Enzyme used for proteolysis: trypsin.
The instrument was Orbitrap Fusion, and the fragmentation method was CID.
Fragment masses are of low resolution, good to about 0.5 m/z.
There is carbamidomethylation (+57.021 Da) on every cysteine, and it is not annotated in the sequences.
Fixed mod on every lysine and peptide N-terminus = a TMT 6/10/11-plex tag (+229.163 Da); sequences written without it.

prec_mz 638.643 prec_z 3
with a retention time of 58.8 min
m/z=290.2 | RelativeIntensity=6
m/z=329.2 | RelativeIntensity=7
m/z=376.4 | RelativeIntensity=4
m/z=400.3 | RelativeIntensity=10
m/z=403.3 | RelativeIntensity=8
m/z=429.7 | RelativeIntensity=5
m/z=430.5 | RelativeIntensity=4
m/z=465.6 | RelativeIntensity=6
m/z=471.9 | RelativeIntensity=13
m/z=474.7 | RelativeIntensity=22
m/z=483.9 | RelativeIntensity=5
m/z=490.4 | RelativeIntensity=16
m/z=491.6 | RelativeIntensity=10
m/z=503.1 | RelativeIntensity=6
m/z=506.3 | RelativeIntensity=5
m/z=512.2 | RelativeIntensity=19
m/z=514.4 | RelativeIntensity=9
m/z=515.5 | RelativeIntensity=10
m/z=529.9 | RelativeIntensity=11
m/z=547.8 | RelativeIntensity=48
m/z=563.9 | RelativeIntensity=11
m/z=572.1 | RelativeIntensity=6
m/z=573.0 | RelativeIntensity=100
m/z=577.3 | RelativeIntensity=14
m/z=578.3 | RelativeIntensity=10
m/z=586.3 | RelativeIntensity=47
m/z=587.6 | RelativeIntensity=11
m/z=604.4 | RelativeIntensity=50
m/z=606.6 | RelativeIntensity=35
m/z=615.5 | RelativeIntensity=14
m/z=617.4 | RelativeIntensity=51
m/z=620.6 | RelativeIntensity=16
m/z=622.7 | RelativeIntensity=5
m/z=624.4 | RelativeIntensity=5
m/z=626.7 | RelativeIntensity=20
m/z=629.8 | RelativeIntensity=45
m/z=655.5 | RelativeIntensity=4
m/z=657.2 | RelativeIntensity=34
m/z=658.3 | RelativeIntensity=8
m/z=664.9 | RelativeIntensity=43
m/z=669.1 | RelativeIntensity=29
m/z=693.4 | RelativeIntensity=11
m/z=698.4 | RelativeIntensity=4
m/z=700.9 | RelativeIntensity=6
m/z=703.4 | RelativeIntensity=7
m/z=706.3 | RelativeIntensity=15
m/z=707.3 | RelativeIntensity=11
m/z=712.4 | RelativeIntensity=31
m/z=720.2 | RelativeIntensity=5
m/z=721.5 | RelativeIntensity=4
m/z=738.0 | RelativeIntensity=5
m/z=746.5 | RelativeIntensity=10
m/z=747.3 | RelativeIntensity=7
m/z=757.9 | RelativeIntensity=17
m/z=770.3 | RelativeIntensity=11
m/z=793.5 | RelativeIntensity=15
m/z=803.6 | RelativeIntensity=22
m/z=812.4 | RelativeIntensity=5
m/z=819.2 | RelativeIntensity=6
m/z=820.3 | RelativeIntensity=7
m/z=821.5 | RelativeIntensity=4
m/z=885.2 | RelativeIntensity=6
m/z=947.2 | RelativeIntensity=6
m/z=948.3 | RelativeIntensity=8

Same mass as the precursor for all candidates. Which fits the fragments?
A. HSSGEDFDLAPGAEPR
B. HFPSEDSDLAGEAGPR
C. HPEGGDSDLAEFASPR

Choose B, HFPSEDSDLAGEAGPR. Tally of matched b and y ions: 5 for A, 18 for B and 8 for C.

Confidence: 0.99
What each peak is: b8++ (573.0); y6 (586.3); b9++ (629.8); b10++ (664.9); y7 (657.2); y5-NH3 (512.2); b12++ (757.9); b9-H2O++ (620.6); b13++ (793.5); b6++ (471.9); y8 (770.3); b8-H2O++ (563.9); b11++ (693.4); y4 (400.3); b7++ (515.5); b2 (514.4); y7 isotope (658.3); y3 (329.2); y14++ (700.9); b4 (698.4)